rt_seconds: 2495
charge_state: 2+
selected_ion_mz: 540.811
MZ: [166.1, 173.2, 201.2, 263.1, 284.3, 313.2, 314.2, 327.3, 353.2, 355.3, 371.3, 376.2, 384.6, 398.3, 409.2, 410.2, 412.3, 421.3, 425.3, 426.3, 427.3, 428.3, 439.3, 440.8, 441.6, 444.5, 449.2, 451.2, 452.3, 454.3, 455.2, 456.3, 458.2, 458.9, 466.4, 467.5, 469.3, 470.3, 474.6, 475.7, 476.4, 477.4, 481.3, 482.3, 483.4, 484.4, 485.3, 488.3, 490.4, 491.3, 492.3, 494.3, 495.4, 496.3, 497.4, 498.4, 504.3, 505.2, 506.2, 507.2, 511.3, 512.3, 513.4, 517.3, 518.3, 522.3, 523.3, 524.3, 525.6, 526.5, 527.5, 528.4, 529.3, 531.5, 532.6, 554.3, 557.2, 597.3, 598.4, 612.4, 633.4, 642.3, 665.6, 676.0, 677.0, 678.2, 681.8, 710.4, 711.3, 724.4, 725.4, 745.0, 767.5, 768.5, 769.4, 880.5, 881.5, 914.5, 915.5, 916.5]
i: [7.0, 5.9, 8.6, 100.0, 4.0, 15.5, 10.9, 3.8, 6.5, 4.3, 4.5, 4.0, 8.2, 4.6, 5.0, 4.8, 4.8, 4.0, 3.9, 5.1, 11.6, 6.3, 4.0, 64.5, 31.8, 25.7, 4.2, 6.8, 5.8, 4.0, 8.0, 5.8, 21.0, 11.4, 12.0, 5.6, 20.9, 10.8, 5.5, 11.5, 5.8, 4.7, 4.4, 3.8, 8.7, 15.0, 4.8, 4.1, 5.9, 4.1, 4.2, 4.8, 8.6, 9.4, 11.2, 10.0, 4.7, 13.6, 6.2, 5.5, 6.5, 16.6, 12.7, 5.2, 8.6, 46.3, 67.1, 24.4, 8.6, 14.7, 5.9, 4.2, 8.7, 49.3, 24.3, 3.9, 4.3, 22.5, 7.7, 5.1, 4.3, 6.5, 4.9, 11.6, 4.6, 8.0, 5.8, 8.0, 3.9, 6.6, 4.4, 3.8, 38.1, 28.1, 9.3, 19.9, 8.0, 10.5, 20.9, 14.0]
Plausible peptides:
1. SIIGLQRFF 0.99
Elemental formula: C52H81N13O12
Monoisotopic mass: 1079.6128 Da
Intensity explained: 33%
Protein: Transcription intermediary factor 1-beta (TRIM28, Q13263)
Cleavage: one end was not made by the enzyme
Order not fixed by the main ion series: none
Labelled peaks: y(7)^2 = 440.8, precursor-H2O^2 = 531.5, y(6) = 767.5, y(4) = 597.3, b(8) = 915.5, y(3) = 469.3, y(7) = 880.5, y(2) = 313.2, b(5) = 484.4, b(8) 13C = 916.5, b(5)-H2O = 466.4, y(8)^2 = 497.4, b(3) = 314.2, b(2) = 201.2, y(7) 13C = 881.5, y(5) = 710.4, y(4) 13C = 598.4, y(1) = 166.1, y(3)-H2O = 451.2, b(4)-H2O = 353.2, a(2) = 173.2, b(6) = 612.4, b(5) 13C = 485.3, b(4) = 371.3, y(5) 13C = 711.3

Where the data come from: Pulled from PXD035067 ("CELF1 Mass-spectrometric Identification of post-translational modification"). Taxon: Homo sapiens. Sample details: strain: MCF-10A; material: cells, GFP-CELF1 immunoprecipitate gel band; genotype: overexpression of GFP-tagged wild-type CELF1; extract: chymotrypsin digest. The peptides result from digestion with chymotrypsin. Instrument and fragmentation method: Orbitrap Fusion Lumos, CID. Fragment tolerance: 0.5 m/z.